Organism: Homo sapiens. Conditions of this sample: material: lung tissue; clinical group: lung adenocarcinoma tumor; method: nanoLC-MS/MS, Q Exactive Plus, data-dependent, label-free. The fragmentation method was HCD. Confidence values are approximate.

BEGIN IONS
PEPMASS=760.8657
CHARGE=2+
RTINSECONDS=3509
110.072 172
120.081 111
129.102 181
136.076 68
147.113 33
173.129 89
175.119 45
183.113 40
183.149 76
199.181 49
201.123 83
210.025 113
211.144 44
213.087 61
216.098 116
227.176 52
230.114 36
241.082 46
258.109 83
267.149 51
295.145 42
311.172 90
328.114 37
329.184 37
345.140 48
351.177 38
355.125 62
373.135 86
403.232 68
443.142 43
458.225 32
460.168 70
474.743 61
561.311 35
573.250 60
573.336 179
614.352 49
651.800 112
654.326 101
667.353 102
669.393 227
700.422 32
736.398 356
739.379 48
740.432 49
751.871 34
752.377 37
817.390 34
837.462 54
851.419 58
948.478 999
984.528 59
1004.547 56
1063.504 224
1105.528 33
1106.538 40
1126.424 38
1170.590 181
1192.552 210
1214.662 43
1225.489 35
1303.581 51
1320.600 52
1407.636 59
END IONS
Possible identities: {"LSQEDPDYGIRDL": "99%"}
Elemental formula: C65H101N17O25
Theoretical neutral mass: 1519.7155 Da
Precursor mass error: +0.9 ppm
Protein's organism: Homo sapiens
Stretches of unproven order: G9-I10, R11-L13
Fragment matches: 403.23 -> y3; 573.34 -> y5; 736.40 -> y6; 851.42 -> y7; 948.48 -> y8; 474.74 -> y8^2; 1063.50 -> y9; 1192.55 -> y10; 1320.60 -> y11; 1407.64 -> y12; 201.12 -> b2; 329.18 -> b3; 458.23 -> b4; 573.25 -> b5; 1303.58 -> y11-NH3; 651.80 -> y11-H2O^2; 183.11 -> b2-H2O; 311.17 -> b3-H2O; 173.13 -> a2; 213.09 -> internal DP; 216.10 -> internal SQ; 230.11 -> internal QE-CO; 258.11 -> internal QE; 328.11 -> internal DPD; 345.14 -> internal SQE; 355.13 -> internal QED-H2O; 373.14 -> internal QED; 460.17 -> internal SQED; 136.08 -> immonium Y